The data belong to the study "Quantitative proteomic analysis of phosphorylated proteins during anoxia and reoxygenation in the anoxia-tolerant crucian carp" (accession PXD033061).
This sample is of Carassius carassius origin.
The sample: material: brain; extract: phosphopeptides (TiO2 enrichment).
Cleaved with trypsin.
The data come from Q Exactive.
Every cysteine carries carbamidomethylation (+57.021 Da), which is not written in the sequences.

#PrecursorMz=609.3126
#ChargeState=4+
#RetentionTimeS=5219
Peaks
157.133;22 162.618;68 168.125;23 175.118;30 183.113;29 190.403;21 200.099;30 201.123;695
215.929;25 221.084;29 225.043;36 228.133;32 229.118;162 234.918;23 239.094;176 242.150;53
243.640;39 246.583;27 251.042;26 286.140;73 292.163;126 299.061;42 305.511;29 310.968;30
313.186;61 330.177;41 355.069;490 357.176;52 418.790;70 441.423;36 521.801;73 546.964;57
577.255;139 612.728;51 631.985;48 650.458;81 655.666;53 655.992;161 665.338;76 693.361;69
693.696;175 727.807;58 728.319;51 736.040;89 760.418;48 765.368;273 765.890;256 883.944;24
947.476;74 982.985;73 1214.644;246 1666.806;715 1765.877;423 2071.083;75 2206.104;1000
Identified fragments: 175.118 = y1, 521.801 = y8^2, 1214.644 = y10, 665.338 = y11^2, 765.368 = y13^2, 1666.806 = y14, 1765.877 = y15, 947.476 = y16^2, 631.985 = y16^3, 982.985 = y17^2, 655.666 = y17^3, 693.361 = y18^3, 2206.104 = y20, 736.040 = y20^3, 229.118 = b2, 286.140 = b3, 357.176 = b4, 201.123 = a2, 228.133 = int QV, 242.150 = int LGA, 313.186 = int IAQ
Candidates, best first:
1. DLGAIAQVHAEN(+0.98)GDIIVEEQRR (very high, 98%)
PTMs: deamidation on N12
Monoisotopic mass: 2433.2248 Da
Error: -1.4 ppm